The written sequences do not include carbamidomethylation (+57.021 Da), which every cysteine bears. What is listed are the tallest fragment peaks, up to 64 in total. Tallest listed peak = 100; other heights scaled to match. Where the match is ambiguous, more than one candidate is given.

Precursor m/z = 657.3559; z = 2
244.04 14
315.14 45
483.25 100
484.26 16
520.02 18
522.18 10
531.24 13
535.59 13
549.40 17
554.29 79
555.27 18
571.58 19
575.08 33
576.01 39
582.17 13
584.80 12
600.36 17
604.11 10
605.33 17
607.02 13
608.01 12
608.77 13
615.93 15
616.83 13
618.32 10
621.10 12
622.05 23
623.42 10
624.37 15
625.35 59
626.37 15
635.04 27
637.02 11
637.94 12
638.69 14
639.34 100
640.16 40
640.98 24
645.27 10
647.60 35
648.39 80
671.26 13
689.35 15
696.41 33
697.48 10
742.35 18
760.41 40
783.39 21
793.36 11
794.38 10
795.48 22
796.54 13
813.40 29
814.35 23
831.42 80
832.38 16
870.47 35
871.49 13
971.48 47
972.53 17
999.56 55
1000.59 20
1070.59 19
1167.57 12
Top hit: SGVVTSSAAAPAPAK
Conf.: near certain, 99%
PTMs: none
Chemical formula: C56H96N16O20
Monoisotopic mass: 1312.6987 Da
Share of listed intensity explained: 59%
Cleavages seen: 10 of 14
What each peak is:
244.04 14 b3+
315.14 45 y3+
483.25 100 y5+
484.26 16 y5+ M+1
520.02 18 ?
522.18 10 ?
531.24 13 b6+
535.59 13 ?
549.40 17 ?
554.29 79 y6+
555.27 18 y6+ M+1
571.58 19 ?
575.08 33 ?
576.01 39 ?
582.17 13 ?
584.80 12 ?
600.36 17 b7-H2O+
604.11 10 ?
605.33 17 ?
607.02 13 ?
608.01 12 ?
608.77 13 ?
615.93 15 ?
616.83 13 ?
618.32 10 b7+
621.10 12 ?
622.05 23 ?
623.42 10 ?
624.37 15 ?
625.35 59 y7+
626.37 15 y7+ M+1
635.04 27 ?
637.02 11 ?
637.94 12 ?
638.69 14 ?
639.34 100 ?
640.16 40 ?
640.98 24 ?
645.27 10 ?
647.60 35 ?
648.39 80 parent-H2O++
671.26 13 b8-H2O+
689.35 15 b8+
696.41 33 y8+
697.48 10 y8+ M+1
742.35 18 b9-H2O+
760.41 40 b9+
783.39 21 y9+
793.36 11 ?
794.38 10 ?
795.48 22 ?
796.54 13 ?
813.40 29 b10-H2O+
814.35 23 ?
831.42 80 b10+
832.38 16 b10+ M+1
870.47 35 y10+
871.49 13 y10+ M+1
971.48 47 y11+
972.53 17 y11+ M+1
999.56 55 b12+
1000.59 20 b12+ M+1
1070.59 19 y12+
1167.57 12 b14+

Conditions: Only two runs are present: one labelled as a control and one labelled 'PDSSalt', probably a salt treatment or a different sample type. Enzymatic digestion was performed using trypsin. The fragments were produced by CID. Expect fragment mass errors of up to 0.5 m/z.